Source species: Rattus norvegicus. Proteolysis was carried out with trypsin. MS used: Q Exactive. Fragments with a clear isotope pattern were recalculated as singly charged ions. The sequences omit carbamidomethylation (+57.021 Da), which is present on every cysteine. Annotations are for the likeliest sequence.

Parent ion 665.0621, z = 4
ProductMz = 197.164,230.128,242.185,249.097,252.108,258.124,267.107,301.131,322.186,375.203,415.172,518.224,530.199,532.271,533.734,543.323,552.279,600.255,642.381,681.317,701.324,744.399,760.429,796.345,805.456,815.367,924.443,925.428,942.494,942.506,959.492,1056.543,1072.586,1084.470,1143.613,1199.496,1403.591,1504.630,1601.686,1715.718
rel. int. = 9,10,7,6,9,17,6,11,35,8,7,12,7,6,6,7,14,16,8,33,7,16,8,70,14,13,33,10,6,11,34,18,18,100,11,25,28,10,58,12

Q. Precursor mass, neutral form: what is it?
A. From (m/z − 1.00728) × 4 we get 2656.219 Da.

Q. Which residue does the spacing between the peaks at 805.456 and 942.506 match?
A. The gap equals 137.050 and corresponds to histidine (H), which has a residue mass of 137.059.

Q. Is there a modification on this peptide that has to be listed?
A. Yes, report deamidation on N14.

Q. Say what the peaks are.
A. 322.186 y2 +FR, 552.279 y4 +TE, 681.317 y5 +E, 796.345 y6 +D, 924.443 y7 +K, 1084.470 y8 +C, 1199.496 y9 +N[+0.9840], 600.255 y9 2+, 1403.591 y11 +GF, 1504.630 y12 +T, 1601.686 y13 +P, 1715.718 y14 +N, 242.185 b2 +KL, 642.381 b6, 805.456 b7 +Y, 942.506 b8 +H, 1056.543 b9 +N, 533.734 y8-H2O 2+, 252.108 int(HN), 301.131 int(YH), 415.172 int(YHN), 518.224 int(PTGFN[+0.9840]), 530.199 int(DYHN)

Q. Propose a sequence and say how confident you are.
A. KLTALDYHNPTGFN[+0.9840]CKDETEFR [near certain, 99%]

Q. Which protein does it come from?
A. RNA transcription, translation and transport factor protein (RGD1304704, A6KKK8), residues 5 to 26; the same sequence is also encoded elsewhere (other genes: 1).

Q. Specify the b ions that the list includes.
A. b2, b6, b7, b8 and b9.

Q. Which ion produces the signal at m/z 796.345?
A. m/z 796.345 corresponds to y6, i.e. the last 6 residues (DETEFR), charge 1+.

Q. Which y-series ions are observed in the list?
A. y2, y4, y5, y6, y7, y8, y9, y11, y12, y13 and y14.